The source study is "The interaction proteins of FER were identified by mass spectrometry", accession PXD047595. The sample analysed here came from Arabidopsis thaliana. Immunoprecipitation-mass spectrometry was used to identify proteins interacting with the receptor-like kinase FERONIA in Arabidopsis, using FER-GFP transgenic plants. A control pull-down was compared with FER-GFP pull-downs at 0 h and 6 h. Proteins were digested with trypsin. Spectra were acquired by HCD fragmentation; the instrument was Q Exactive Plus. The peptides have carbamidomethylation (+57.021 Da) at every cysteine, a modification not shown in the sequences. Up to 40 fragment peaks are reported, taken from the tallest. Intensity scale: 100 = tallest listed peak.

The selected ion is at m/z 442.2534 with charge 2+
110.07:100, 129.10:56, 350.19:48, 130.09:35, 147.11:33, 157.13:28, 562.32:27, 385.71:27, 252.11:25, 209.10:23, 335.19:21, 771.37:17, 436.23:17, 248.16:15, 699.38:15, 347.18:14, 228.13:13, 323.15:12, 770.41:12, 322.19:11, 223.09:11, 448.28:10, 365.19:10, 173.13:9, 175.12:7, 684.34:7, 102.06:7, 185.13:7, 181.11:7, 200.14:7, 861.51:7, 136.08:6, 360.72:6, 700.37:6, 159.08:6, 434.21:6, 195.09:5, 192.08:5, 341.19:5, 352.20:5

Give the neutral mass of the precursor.
Taking the proton mass 1.00728 off the m/z and then multiplying by 2 gives 882.492 Da.

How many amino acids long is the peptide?
8 residues.

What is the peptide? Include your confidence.
IAHNISTK (99%)

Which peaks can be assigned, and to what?
y1 (147.11) | y2 (248.16) | y3 (335.19) | y4 (448.28) | y5 (562.32) | y6 (699.38) | y6++ (350.19) | y7 (770.41) | y7++ (385.71) | b2 (185.13) | b3 (322.19) | b4 (436.23) | y1-H2O (129.10) | y1-NH3 (130.09) | y6-H2O++ (341.19) | a2 (157.13) | int(AH-CO) (181.11) | int(NI-CO) (200.14) | int(AH) (209.10) | int(NI) (228.13) | int(HN) (252.11) | int(AHN) (323.15) | int(HNI) (365.19) | imm(H) (110.07)

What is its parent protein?
Large ribosomal subunit protein eL32y (RPL32B, Q9FHG2), residues 97 to 104.

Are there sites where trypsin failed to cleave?
It has none.

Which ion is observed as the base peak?
It is imm(H) at m/z 110.07: the immonium ion of histidine.